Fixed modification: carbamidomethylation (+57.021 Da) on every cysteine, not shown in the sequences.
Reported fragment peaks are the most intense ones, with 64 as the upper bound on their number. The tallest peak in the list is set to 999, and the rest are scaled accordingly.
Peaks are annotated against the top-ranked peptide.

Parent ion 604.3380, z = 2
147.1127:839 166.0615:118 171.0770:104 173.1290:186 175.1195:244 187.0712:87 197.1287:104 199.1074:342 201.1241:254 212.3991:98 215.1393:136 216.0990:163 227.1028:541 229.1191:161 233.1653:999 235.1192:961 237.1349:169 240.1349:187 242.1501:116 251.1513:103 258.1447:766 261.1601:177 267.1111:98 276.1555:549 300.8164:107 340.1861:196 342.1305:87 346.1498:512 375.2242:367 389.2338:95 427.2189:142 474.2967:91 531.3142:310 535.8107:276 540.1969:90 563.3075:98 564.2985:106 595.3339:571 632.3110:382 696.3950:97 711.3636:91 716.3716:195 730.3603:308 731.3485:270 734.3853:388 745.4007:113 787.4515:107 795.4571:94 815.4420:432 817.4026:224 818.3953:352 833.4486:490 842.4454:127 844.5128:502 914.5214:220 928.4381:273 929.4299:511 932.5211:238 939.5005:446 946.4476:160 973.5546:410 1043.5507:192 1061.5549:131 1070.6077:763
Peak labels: 147.1127 (y1) | 276.1555 (y2) | 375.2242 (y3) | 474.2967 (y4) | 531.3142 (y5) | 844.5128 (y8) | 973.5546 (y9) | 1070.6077 (y10) | 535.8107 (y10^2) | 235.1192 (b2) | 734.3853 (b7) | 833.4486 (b8) | 932.5211 (b9) | 1061.5549 (b10) | 258.1447 (y2-H2O) | 346.1498 (b3-H2O) | 716.3716 (b7-H2O) | 815.4420 (b8-H2O) | 914.5214 (b9-H2O) | 1043.5507 (b10-H2O) | 595.3339 (precursor-H2O^2) | 173.1290 (int LS-CO) | 199.1074 (int PE-CO) | 201.1241 (int LS) | 227.1028 (int PE) | 229.1191 (int VE) | 340.1861 (int PEL) | 427.2189 (int PELS)
Potential peptides:
#1 HPELSIGVVEK, probability 99%
Precursor mass error: +0.5 ppm | Intensity explained: 61% | Cleavages seen: 8 of 10 | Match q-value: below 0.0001 | Protein match: L-2-hydroxyglutarate dehydrogenase, mitochondrial (L2hgdh, D3ZVS2) | Location: 71-81 | Organism: Rattus norvegicus | Residues the ladder does not order: L4-I6

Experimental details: The sample under study is from Rattus norvegicus. The sample: strain: Sprague-Dawley; material: liver; treatment: none (standard diet alone); dose: 0 mg/kg body weight; medium: standard diet; time: 12 weeks. Digest: trypsin. The mass spectrometer used was Q Exactive, with HCD as the fragmentation method.